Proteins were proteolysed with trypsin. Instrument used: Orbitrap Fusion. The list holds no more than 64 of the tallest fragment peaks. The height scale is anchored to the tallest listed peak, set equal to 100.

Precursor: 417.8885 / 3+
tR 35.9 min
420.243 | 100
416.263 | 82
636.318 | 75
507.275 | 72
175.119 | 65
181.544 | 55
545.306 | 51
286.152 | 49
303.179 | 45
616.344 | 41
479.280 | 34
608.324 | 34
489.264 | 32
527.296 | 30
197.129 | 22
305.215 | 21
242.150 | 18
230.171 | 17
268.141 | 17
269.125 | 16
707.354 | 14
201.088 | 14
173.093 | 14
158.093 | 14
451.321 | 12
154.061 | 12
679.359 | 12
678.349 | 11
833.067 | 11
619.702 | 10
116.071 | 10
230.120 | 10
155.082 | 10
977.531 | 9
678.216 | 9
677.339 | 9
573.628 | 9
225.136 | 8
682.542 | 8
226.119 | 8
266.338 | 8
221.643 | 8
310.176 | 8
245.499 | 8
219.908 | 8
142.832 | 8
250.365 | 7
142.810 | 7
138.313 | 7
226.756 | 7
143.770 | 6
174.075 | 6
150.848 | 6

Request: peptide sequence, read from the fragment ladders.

Neutral mass 1250.644 Da (precursor m/z 417.8885, 3+).

Stepping through the y ions from the C-terminus, beginning from water plus a proton (19.018):
y1 175.119: +156.101 = R
y2 303.179: +128.060 = Q
y3 416.263: +113.084 = L/I
y4 545.306: +129.043 = E
y5 616.344: +71.038 = A
Going from the last y ion to the whole peptide (MH+): 635.31 = a stretch that the mass alone does not identify

For the b series, read from the N-terminus and start from a proton (1.007):
b1 420.243: +419.236 = D with the terminal +304.21
b2 507.275: +87.032 = S
b3 636.318: +129.043 = E
b4 707.354: +71.036 = A

Matched to [+304.2071]-DSEAELQR, 1250.643 Da calc. The steps do not tell L from I, so the letters chosen there are not shown by the ladders.

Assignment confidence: almost certain, 99%
Peak labels:
158.093  y1-NH3
173.093  internal EA-CO
175.119  y1
201.088  internal EA
242.150  internal LQ
286.152  y2-NH3
303.179  y2
305.215  intact tag
416.263  y3
420.243  b1
479.280  a2
489.264  b2-H2O
507.275  b2
527.296  y4-H2O
545.306  y4
608.324  a3
616.344  y5
636.318  b3
679.359  a4
707.354  b4